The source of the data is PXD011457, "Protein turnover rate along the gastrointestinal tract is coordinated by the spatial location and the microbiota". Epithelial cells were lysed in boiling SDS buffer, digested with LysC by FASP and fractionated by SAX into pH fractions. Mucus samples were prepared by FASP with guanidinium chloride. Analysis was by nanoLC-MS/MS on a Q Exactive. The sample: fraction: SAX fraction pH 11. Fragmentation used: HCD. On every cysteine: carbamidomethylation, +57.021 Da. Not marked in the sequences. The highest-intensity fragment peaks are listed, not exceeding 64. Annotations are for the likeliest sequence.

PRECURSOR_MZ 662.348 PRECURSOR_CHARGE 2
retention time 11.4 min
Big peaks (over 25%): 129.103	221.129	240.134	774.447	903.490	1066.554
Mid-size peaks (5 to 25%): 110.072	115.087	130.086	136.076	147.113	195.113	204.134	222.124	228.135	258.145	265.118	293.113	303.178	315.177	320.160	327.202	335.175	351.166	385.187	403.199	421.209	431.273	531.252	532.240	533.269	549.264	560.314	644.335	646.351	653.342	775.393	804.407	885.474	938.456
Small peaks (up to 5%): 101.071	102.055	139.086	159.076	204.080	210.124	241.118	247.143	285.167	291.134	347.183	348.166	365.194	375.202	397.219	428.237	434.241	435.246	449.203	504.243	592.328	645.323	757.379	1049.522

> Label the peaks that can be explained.
y1 +K: 147.113
y3 +QR: 431.273
y4 +E: 560.314
y6 +IT: 774.447
y7 +E: 903.490
y8 +Y: 1066.554
b2 +EK: 258.145
b3 +Y: 421.209
y1-H2O: 129.103
y1-NH3: 130.086
y5-NH3: 644.335
y7-H2O: 885.474
y8-NH3: 1049.522
b2-H2O: 240.134
b2-NH3: 241.118
b3-H2O: 403.199
b4-H2O: 532.240
b5-H2O: 645.323
a1: 102.055
precursor-H2O 2+: 653.342
int(YE-CO): 265.118
int(QR): 285.167
int(YE): 293.113
Q immonium: 101.071
Y immonium: 136.076

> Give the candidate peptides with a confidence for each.
1. EKYEITEQRK - 99%